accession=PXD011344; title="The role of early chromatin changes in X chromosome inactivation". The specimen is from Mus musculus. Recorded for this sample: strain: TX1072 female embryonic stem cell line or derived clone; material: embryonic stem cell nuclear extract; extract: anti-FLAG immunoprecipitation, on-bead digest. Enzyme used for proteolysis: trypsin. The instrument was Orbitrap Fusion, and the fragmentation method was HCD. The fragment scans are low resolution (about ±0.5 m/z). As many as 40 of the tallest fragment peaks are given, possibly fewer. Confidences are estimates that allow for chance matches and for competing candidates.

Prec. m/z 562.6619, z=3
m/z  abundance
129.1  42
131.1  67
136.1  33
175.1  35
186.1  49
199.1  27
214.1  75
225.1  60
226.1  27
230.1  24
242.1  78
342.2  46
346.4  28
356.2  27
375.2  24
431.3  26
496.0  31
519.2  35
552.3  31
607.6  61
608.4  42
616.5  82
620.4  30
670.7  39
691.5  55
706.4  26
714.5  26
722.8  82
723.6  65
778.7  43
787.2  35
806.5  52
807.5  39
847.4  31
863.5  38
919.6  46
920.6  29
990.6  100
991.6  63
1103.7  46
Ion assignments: y1 175.1 | a2 214.1 | b2-NH3 225.1 | b2 242.1 | y5++ 346.4 | b3 356.2 | b7-H2O++ 375.2 | y3 431.3 | y8++ 496.0 | y9++ 552.3 | y10++ 616.5 | y5 691.5 | y12++ 722.8 | y13++ 787.2 | y6 806.5 | y7 919.6 | y7 isotope 920.6 | y8 990.6 | y8 isotope 991.6 | y9 1103.7
Ranking:
1. LQNVQIALDFLKQR - 99%
Mods: none; Calculated mass: 1684.9624 Da; Protein: Microtubule-actin cross-linking factor 1, isoforms 1/2/3/4 (Macf1, Q9QXZ0); Location: 136-149; Protein's organism: Mus musculus; Neutral mass: 1684.964 Da